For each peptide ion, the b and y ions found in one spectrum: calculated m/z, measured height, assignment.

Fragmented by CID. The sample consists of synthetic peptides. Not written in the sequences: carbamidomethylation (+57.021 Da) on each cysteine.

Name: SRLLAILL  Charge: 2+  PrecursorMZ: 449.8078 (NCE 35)
132.102	5	y1
244.140	2	b2
245.186	39	y2
357.224	14	b3
358.270	11	y3
384.261	100	b7++
406.292	3	y7++
429.307	6	y4
470.309	6	b4
541.346	8	b5
542.391	3	y5
654.430	50	b6
655.475	24	y6
767.514	50	b7

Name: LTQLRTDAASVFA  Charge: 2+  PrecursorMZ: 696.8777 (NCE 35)
237.123	25	y2
336.192	4	y3
343.198	2	b3
414.732	2	b7++
423.224	8	y4
450.251	2	b8++
456.282	1	b4
469.241	2	y9++
485.769	4	b9++
494.261	6	y5
525.783	5	y10++
529.285	9	b10++
565.298	12	y6
578.820	47	b11++
589.812	7	y11++
612.383	9	b5
640.336	4	y12++
652.354	100	b12++
680.325	8	y7
713.430	2	b6
781.373	3	y8
828.457	6	b7
899.495	10	b8
937.474	3	y9
970.532	31	b9
1050.558	3	y10
1057.564	17	b10
1156.632	70	b11

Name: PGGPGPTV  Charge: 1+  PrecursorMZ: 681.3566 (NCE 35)
212.103	1	b3
309.156	4	b4
316.187	16	y3
366.177	24	b5
373.208	5	y4
463.230	6	b6
470.261	100	y5
527.282	92	y6
564.278	24	b7
584.304	13	y7

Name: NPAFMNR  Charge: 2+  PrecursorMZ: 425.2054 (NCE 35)
175.119	6	y1
212.103	46	b2
283.140	31	b3
284.139	4	y4++
289.162	18	y2
319.658	8	y5++
368.184	100	y6++
420.202	42	y3
430.208	4	b4
561.249	4	b5
567.271	90	y4
638.308	48	y5
675.292	1	b6
735.361	1	y6

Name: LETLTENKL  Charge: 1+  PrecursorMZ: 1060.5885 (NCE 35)
344.182	13	b3
374.240	21	y3
457.266	6	b4
503.282	16	y4
558.313	11	b5
604.330	49	y5
687.356	48	b6
717.414	16	y6
801.399	44	b7
818.462	100	y7
929.494	71	b8
947.504	40	y8

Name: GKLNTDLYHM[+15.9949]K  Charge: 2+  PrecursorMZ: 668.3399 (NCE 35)
294.148	19	y2
299.208	6	b3
354.181	6	y5++
371.708	12	b7++
413.251	12	b4
431.207	25	y3
514.298	19	b5
519.240	12	y8++
521.769	25	b9++
575.782	50	y9++
594.270	100	y4
595.287	100	b10++
629.325	56	b6
639.829	38	y10++
707.354	56	y5
742.409	19	b7
822.381	25	y6
905.473	25	b8
923.429	25	y7
1037.472	62	y8
1042.532	38	b9
1150.556	25	y9
1189.567	25	b10

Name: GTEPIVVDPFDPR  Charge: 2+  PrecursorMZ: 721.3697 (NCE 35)
272.172	70	y2
288.119	1	b3
387.199	1	y3
498.256	9	b5
534.267	1	y4
577.814	100	y10++
597.324	40	b6
631.320	42	y5
642.335	9	y11++
692.859	2	y12++
696.393	52	b7
746.347	64	y6
811.420	22	b8
845.415	71	y7
944.484	34	y8
1055.541	4	b10
1057.568	3	y9
1154.620	26	y10
1170.568	82	b11
1267.620	1	b12

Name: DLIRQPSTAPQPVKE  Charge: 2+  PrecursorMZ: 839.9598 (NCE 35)
276.155	10	y2
342.202	1	b3
375.224	1	y3
472.277	32	y4
498.303	11	b4
604.325	3	b11++
626.362	14	b5
652.852	7	b12++
669.362	5	y12++
697.388	32	y6
702.386	4	b13++
723.415	3	b6
725.904	5	y13++
766.433	13	b14++
768.425	9	y7
782.446	57	y14++
810.447	5	b7
869.473	3	y8
911.495	13	b8
956.505	2	y9
982.532	80	b9
1053.557	17	y10
1079.584	4	b10
1181.616	4	y11
1207.643	100	b11
1337.717	3	y12
1403.764	32	b13